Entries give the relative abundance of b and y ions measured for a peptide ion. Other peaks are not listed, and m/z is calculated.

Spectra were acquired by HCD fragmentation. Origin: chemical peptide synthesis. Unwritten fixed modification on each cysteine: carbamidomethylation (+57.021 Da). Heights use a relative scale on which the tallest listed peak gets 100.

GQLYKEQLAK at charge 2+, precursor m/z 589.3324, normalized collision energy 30
147.113 41 y1 / 186.087 100 b2 / 218.150 24 y2 / 299.171 38 b3
331.234 7 y3 / 424.219 7 b7(2+) / 440.250 10 y7(2+) / 459.293 7 y4
462.235 3 b4 / 496.792 48 y8(2+) / 560.822 3 y9(2+) / 588.335 24 y5
716.430 45 y6 / 719.372 7 b6 / 847.431 17 b7 / 879.493 62 y7
960.515 10 b8 / 992.578 45 y8 / 1031.552 14 b9

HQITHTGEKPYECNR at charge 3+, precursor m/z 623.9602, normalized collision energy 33
175.119 5 y1 / 266.125 25 b2 / 309.161 3 b5(2+) / 379.209 7 b3
388.196 4 b7(2+) / 419.679 18 y6(2+) / 449.193 4 y3 / 452.717 16 b8(2+)
480.257 4 b4 / 483.727 9 y7(2+) / 516.765 19 b9(2+) / 578.235 9 y4
617.315 3 b5 / 627.283 9 y10(2+) / 695.812 9 y11(2+) / 741.298 16 y5
746.336 9 y12(2+) / 802.878 21 y13(2+) / 838.351 100 y6 / 866.907 19 y14(2+)
904.427 7 b8 / 966.446 8 y7 / 1032.522 4 b9 / 1152.510 8 y9

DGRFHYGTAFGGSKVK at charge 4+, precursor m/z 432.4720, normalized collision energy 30
147.113 29 y1 / 205.100 2 b5(3+) / 231.158 7 y4(2+) / 246.181 9 y2
259.668 16 y5(2+) / 288.179 29 y6(2+) / 307.146 23 b5(2+) / 329.157 3 b3
361.713 15 y7(2+) / 374.276 5 y3 / 388.677 12 b6(2+) / 397.232 7 y8(2+)
417.188 19 b7(2+) / 447.756 4 y9(2+) / 461.308 12 y4 / 467.712 51 b8(2+)
476.267 14 y10(2+) / 503.230 100 b9(2+) / 518.330 27 y5 / 557.798 9 y11(2+)
575.351 76 y6 / 576.765 8 b10(2+) / 605.275 8 b11(2+) / 613.284 25 b5
633.786 5 b12(2+) / 677.302 3 b13(2+) / 722.420 11 y7 / 793.457 4 y8
1005.454 2 b9

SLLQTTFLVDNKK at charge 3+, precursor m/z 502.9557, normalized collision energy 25
147.113 1 y1 / 201.123 40 b2 / 302.177 2 y5(2+) / 314.207 4 b3
358.719 2 y6(2+) / 389.251 4 y3 / 432.253 2 y7(2+) / 482.777 2 y8(2+)
504.278 7 y4 / 533.301 16 y9(2+) / 597.330 24 y10(2+) / 603.346 8 y5
653.872 100 y11(2+) / 710.414 2 y12(2+) / 716.430 5 y6 / 863.499 3 y7
964.546 3 y8 / 1065.594 7 y9

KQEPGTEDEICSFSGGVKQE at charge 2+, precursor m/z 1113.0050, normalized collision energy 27
257.161 16 b2 / 276.119 11 y2 / 386.203 100 b3 / 404.214 62 y3
560.304 7 y5 / 617.325 19 y6 / 704.357 26 y7 / 770.368 17 b7
851.426 12 y8 / 861.867 11 b16(2+) / 885.395 23 b8 / 911.402 17 b17(2+)
920.407 54 y17(2+) / 938.458 20 y9 / 975.449 10 b18(2+) / 984.928 24 y18(2+)
1014.437 10 b9 / 1039.478 67 b19(2+) / 1048.958 24 y19(2+) / 1098.488 34 y10
1127.521 26 b10 / 1211.573 10 y11 / 1287.552 8 b11 / 1340.615 14 y12